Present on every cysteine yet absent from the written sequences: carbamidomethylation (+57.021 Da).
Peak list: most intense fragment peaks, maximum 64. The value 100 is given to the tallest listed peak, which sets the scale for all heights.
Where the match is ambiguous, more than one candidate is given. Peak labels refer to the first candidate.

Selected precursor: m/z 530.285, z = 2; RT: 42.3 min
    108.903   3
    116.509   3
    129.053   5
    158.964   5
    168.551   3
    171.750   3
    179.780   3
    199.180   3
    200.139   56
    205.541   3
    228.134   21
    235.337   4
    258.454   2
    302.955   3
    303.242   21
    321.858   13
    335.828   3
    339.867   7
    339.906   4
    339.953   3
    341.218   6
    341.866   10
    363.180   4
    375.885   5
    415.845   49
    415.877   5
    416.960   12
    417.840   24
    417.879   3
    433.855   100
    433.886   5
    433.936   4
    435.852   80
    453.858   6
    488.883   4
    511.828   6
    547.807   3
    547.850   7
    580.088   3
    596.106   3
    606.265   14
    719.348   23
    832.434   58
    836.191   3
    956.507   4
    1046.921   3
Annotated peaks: {"363.18": "y3", "606.27": "y5", "719.35": "y6", "832.43": "y7", "228.13": "b2", "341.22": "b3", "200.14": "a2"}
Interpretation: NILLNEGMR
Chance of being right: 95%
Other contenders: -
Modifications: none
Chemical formula: C44H78N14O14S
Intensity explained: 30%
Cleavages seen: 4 of 8
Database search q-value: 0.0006
Species: Synechocystis sp.
Observed mass: 1058.555 Da

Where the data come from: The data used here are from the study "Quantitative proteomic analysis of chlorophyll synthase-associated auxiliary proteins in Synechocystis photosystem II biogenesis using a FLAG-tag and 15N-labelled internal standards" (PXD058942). Source species: Synechocystis sp. PCC 6803. Sample details: strain: FLAG-ChlG/ΔchlG/ΔhliC; genotype: FLAG-tagged ChlG, chlG deletion, hliC knockout; material: thylakoid membranes; treatment: high light (300 µmol photons m-2 s-1); time: 2 h high light; medium: BG11; extract: anti-FLAG pulldown of FLAG-ChlG complexes. The protease used was trypsin. For these measurements the instrument was Q Exactive HF.